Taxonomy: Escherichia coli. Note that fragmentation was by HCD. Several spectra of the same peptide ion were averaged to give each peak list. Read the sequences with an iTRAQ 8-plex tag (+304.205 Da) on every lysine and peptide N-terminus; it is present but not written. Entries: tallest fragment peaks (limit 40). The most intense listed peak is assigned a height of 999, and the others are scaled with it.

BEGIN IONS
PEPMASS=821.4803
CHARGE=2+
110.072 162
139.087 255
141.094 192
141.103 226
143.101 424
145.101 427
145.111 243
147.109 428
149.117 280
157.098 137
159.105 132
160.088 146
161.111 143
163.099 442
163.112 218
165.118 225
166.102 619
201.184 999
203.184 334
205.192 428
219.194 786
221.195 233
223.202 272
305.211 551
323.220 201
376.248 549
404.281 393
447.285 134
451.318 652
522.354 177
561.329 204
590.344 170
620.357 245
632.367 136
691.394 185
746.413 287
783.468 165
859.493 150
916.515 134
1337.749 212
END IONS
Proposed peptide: AANANLGFQK
Match confidence: 99%
Other possibilities: none in contention
PTMs: only the fixed ones | Protein: Transcription-repair-coupling factor (mfd, P30958) | Organism: Escherichia coli
Interpreted peaks: 451.32 is y1 | 783.47 is y4 | 376.25 is b1 | 447.29 is b2 | 561.33 is b3 | 632.37 is b4 | 746.41 is b5 | 859.49 is b6 | 916.52 is b7 | 305.21 is tag ion